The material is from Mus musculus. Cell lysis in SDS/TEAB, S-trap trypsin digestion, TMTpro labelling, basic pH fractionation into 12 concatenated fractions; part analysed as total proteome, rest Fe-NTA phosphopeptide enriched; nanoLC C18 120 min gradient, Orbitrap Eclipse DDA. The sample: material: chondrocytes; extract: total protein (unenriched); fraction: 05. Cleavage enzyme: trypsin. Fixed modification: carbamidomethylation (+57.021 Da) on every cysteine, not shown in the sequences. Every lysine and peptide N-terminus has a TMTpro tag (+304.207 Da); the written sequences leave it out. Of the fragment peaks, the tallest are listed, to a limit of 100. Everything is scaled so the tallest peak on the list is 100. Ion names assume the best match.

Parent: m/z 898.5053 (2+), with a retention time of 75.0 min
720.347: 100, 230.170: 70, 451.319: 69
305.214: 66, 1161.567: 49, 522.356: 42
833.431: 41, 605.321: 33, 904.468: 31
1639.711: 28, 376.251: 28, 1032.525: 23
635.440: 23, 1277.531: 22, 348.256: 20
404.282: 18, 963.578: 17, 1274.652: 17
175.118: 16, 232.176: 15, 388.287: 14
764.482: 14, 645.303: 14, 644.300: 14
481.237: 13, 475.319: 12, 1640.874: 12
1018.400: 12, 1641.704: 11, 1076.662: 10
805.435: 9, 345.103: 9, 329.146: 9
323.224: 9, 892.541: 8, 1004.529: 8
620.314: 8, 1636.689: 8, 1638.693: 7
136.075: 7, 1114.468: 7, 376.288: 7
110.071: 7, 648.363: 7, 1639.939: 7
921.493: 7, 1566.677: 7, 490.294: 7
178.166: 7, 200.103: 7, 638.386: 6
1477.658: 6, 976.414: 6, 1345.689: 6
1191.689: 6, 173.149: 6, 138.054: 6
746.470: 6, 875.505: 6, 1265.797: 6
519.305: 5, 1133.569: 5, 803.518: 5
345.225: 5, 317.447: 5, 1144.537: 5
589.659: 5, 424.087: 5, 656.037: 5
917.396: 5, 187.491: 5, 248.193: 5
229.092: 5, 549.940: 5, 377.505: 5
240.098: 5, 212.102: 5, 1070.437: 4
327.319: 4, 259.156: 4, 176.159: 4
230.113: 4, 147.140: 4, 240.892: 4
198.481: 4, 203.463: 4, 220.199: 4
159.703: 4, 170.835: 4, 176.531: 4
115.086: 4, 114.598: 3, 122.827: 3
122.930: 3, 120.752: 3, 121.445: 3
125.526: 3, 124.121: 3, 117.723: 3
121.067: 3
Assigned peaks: 451.319 -> y1; 522.356 -> y2; 635.440 -> y3; 764.482 -> y4; 892.541 -> y5; 963.578 -> y6; 1076.662 -> y7; 1191.689 -> y8; 376.251 -> b1; 490.294 -> b2; 605.321 -> b3; 720.347 -> b4; 833.431 -> b5; 904.468 -> b6; 1032.525 -> b7; 1161.567 -> b8; 1274.652 -> b9; 1345.689 -> b10; 746.470 -> y4-H2O; 1144.537 -> b8-NH3; 348.256 -> a1; 805.435 -> a5; 1004.529 -> a7; 1133.569 -> a8; 200.103 -> internal AQ; 329.146 -> internal AQE; 345.103 -> internal NDD; 305.214 -> whole tag
Best hit: ANDDIAQEIAK, 0.99
Theoretical neutral mass: 1794.9973 Da; Explained intensity: 54%; Bond coverage: 10 of 10; Protein's organism: Mus musculus; Observed mass: 1794.996 Da